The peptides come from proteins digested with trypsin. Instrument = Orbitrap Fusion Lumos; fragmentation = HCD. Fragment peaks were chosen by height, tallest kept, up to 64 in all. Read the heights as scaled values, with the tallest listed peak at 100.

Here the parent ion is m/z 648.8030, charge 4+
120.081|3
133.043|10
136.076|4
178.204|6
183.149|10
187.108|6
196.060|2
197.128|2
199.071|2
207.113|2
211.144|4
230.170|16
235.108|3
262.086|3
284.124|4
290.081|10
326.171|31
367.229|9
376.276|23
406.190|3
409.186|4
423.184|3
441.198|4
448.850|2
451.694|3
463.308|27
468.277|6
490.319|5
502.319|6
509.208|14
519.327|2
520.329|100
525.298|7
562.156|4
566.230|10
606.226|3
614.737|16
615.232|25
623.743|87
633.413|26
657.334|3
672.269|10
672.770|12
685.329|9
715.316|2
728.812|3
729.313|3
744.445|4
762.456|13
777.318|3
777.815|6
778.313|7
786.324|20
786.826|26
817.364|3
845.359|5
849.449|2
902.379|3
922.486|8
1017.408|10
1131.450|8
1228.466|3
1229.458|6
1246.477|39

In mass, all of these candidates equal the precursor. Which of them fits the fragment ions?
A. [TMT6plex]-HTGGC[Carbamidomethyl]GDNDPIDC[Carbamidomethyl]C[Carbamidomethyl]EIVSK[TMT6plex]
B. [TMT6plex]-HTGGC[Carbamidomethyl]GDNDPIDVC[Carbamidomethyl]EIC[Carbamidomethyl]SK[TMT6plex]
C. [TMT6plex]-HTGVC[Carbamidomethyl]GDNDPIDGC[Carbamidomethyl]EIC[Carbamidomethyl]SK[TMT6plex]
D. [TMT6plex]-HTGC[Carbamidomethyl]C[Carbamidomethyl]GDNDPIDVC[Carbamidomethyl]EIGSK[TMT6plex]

Which one? D, [TMT6plex]-HTGC[Carbamidomethyl]C[Carbamidomethyl]GDNDPIDVC[Carbamidomethyl]EIGSK[TMT6plex]. A count of matched b and y ions gives 5 for A, 5 for B, 5 for C and 23 for D.

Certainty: 0.99
Marked peaks: {"y3": 520.329, "b9^2": 623.743, "b9": 1246.477, "int DPI": 326.171, "y2": 463.308, "b12^2 13C": 786.826, "y4": 633.413, "b9-NH3^2": 615.232, "y1": 376.276, "b12^2": 786.324, "b9-H2O^2": 614.737, "whole tag": 230.170, "b7^2": 509.208, "y5": 762.456, "b10^2 13C": 672.770, "b10^2": 672.269, "int C[Carbamidomethyl]E": 290.081, "int PI-CO": 183.149, "b7": 1017.408, "b8^2": 566.230, "immonium C(cam)": 133.043, "b1": 367.229, "b4": 685.329, "b8": 1131.450, "y6": 922.486, "b3": 525.298, "b12-NH3^2 13C": 778.313, "b12-NH3^2": 777.815, "b2": 468.277, "b9-NH3": 1229.458, "y3-H2O": 502.319, "b5": 845.359, "y5-H2O": 744.445, "int DPID": 441.198, "int PI": 211.144, "int C[Carbamidomethyl]E-CO": 262.086, "a5": 817.364, "b6": 902.379, "b9-H2O": 1228.466, "a4": 657.334, "b6^2": 451.694, "b5^2": 423.184, "b11^2 13C": 729.313, "b11^2": 728.812, "b12-H2O^2": 777.318}